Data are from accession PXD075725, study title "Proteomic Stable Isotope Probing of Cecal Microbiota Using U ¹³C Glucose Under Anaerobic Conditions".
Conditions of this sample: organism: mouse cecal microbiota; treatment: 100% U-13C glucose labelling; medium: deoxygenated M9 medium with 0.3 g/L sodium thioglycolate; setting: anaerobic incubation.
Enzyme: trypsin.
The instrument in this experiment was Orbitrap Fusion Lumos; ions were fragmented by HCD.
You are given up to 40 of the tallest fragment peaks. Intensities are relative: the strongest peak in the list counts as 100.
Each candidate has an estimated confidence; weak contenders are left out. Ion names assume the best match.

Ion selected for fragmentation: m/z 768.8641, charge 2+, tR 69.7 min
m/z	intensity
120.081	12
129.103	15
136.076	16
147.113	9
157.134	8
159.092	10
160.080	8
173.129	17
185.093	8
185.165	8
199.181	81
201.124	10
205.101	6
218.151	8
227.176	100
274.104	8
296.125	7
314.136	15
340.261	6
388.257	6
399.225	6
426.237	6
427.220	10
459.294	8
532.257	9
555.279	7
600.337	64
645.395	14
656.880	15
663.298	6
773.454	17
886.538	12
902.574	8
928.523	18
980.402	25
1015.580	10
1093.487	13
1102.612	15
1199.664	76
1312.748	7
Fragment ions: y4 (532.257), y5 (663.298), y8 (980.402), y9 (1093.487), b5-H2O (426.237)
ID: SGVSLLGMEMPERM
Confidence: probable
Other contenders: n/a
PTMs: none; Formula: C63H109N17O21S3; Monoisotopic mass: 1535.7146 Da; Mass error: -0.6 ppm; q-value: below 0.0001; Neutral mass: 1535.714 Da